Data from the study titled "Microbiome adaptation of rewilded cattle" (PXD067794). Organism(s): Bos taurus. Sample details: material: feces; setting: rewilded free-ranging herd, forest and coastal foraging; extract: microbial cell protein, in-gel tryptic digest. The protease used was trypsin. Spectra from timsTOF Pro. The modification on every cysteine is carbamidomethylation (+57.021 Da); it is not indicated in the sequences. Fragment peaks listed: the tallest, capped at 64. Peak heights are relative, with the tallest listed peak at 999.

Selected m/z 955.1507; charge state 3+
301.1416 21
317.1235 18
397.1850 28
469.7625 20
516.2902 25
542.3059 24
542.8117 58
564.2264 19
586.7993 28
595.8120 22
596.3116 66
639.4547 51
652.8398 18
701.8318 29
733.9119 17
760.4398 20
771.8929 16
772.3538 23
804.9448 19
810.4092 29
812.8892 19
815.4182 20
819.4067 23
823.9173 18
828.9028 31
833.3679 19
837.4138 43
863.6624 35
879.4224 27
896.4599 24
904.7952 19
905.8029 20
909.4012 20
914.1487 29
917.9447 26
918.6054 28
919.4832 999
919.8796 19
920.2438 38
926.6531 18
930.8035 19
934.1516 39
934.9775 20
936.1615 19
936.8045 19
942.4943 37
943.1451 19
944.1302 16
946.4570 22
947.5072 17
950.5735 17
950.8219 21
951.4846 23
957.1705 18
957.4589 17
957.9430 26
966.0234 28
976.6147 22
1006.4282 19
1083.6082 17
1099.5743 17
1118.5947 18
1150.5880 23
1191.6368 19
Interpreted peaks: none made
Peptide: unknown
Neutral mass: 2862.430 Da